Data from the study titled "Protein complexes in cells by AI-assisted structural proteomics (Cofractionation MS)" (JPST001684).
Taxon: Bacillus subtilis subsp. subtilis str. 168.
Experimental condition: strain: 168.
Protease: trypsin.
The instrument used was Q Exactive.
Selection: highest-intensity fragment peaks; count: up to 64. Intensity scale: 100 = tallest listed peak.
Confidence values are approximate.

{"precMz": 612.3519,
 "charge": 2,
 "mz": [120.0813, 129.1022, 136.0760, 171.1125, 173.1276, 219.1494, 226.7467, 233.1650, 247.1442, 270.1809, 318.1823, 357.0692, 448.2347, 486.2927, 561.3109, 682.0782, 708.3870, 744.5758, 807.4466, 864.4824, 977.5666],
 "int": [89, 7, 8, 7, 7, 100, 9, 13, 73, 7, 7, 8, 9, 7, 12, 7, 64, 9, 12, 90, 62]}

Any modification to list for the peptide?
None.

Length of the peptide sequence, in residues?
The peptide is 11 residues long.

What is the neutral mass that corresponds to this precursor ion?
1222.689 Da. Working: subtract the proton mass 1.00728 from the m/z, then multiply by 2.

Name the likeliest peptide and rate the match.
VFLGVFLAAMR
Conf.: 99%

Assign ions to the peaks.
y4 (448.2347), y5 (561.3109), y6 (708.3870), y7 (807.4466), y8 (864.4824), y9 (977.5666), b2 (247.1442), a2 (219.1494), internal-LG (171.1125), internal-LGV (270.1809), internal-FLG (318.1823), Imm-F (120.0813)

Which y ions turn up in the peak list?
y4, y5, y6, y7, y8 and y9.

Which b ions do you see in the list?
b2.

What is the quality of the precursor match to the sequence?
-0.3 ppm, based on a calculated m/z of 612.3521.

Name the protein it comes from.
Sulfate adenylyltransferase (sat, O34764), residues 244 to 254.